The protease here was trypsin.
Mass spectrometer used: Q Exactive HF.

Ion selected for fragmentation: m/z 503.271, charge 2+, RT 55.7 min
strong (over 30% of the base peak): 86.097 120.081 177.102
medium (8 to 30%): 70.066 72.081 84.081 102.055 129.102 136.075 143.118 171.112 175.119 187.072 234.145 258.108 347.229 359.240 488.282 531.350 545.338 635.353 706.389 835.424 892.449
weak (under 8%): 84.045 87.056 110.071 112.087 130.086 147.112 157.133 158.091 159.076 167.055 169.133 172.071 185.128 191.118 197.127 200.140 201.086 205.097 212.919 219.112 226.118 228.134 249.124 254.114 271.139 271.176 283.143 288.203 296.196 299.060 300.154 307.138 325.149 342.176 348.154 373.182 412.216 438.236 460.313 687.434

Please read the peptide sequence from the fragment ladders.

From precursor m/z 503.271 and charge 2+, the neutral mass comes to 1004.527 Da.

y series read C-terminus first; origin at water plus a proton (19.018):
y1 175.119: +156.101 = R
y2 288.203: +113.084 = L/I
y3 359.240: +71.037 = A
y4 488.282: +129.042 = E
y5 635.353: +147.071 = F
y6 706.389: +71.036 = A
y7 835.424: +129.035 = E
y8 892.449: +57.025 = G
Whole peptide (MH+) minus the last y ion: 113.09 = L/I

b series | from N-terminus | start H+ (1.007):
b2 171.112: +170.105 = a gap that could be A + V, or G + L/I
b3 300.154: +129.042 = E

The spectrum is assigned to LGEAFEALR, calculated mass 1004.529 Da. The masses do not tell L from I, so that choice is not read from the ladders.

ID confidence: confident
Peak assignments:
84.045,imm. E-18
86.097,imm. L/I
102.055,imm. E
112.087,imm. R-17
120.081,imm. F
143.118,a2
157.133,int. AL-28
158.091,y1-17
159.076,int. GE-28
171.112,b2
175.119,y1
185.128,int. AL
187.072,int. GE
191.118,int. AF-28
201.086,int. EA
219.112,int. AF
258.108,int. GEA
271.176,y2-17
288.203,y2
300.154,b3
348.154,int. EAF
359.240,y3
488.282,y4
635.353,y5
706.389,y6
835.424,y7
892.449,y8